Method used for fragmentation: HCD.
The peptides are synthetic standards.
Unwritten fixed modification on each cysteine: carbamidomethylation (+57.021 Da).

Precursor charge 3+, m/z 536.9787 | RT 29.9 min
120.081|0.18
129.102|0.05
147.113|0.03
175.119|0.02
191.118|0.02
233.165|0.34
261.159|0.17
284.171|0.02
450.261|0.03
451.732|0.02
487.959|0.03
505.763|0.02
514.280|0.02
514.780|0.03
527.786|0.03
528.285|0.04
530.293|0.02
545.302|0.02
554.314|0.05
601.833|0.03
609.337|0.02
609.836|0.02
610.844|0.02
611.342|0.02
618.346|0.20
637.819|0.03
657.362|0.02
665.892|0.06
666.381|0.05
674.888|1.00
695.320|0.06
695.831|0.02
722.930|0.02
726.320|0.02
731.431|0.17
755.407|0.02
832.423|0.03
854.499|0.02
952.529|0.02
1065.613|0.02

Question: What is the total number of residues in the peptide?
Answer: Residue count: 13.

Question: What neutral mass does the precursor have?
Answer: Taking the proton mass 1.00728 off the m/z and then multiplying by 3 gives 1607.914 Da.

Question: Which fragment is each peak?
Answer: {"147.113": "y1 +K", "284.171": "y2 +H", "755.407": "y6", "554.314": "y9(2+) +RPV", "618.346": "y10(2+) +Q", "674.888": "y11(2+) +L", "450.261": "y11(3+)", "731.431": "y12(2+) +L", "487.959": "y12(3+)", "261.159": "b2 +FL", "129.102": "y1-H2O", "609.337": "y10-H2O(2+)", "609.836": "y10-NH3(2+)", "666.381": "y11-NH3(2+)", "1065.613": "b9-H2O", "233.165": "a2", "120.081": "Imm-F"}

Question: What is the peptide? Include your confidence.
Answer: FLLQRPVTQEIHK
Est. probability: 0.99